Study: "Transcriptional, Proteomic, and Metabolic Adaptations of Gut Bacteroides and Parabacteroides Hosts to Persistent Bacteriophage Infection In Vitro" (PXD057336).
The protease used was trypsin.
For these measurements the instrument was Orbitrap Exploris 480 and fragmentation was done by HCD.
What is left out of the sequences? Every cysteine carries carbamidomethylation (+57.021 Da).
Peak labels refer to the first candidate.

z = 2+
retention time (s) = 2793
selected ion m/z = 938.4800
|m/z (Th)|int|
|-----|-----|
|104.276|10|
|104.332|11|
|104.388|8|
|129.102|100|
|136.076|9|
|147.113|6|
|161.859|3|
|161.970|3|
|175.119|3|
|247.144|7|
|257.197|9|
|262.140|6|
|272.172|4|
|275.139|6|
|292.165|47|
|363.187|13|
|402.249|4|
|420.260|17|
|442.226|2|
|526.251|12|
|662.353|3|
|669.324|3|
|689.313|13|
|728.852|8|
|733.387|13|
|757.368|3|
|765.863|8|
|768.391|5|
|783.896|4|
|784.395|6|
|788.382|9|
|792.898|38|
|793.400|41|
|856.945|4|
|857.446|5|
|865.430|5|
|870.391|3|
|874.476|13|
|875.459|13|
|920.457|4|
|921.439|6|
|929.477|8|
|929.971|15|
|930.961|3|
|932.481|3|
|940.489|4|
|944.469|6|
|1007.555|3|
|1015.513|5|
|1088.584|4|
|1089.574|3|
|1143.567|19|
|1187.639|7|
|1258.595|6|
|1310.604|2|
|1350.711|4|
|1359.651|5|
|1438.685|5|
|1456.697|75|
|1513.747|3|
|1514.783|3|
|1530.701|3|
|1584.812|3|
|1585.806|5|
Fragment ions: 147.113: y1 | 262.140: y2 | 363.187: y3 | 526.251: y4 | 689.313: y5 | 788.382: y6 | 944.469: y8 | 1015.513: y9 | 1143.567: y11 | 1258.595: y12 | 1359.651: y13 | 1456.697: y14 | 728.852: y14++ | 792.898: y15++ | 856.945: y16++ | 292.165: b2 | 420.260: b3 | 733.387: b6 | 932.481: b9 | 1187.639: b12 | 1350.711: b13 | 865.430: b16++ | 129.102: y1-H2O | 1438.685: y14-H2O | 783.896: y15-H2O++ | 275.139: b2-NH3 | 402.249: b3-H2O | 929.477: parent-H2O++ | 929.971: parent-NH3++ | 257.197: KK internal | 442.226: KPTD internal | 136.076: imm Y | 784.395: y15-H2O++ M+1 | 793.400: y15++ M+1 | 857.446: y16++ M+1
Candidates: {"YKKPTDGAAGVVYYTDK": "firm"}
Modifications: none | Elemental formula: C86H130N20O27 | Bond coverage: 14 of 16 | Measured neutral mass: 1874.945 Da | Stretches of unproven order: G7-A8, G10-V11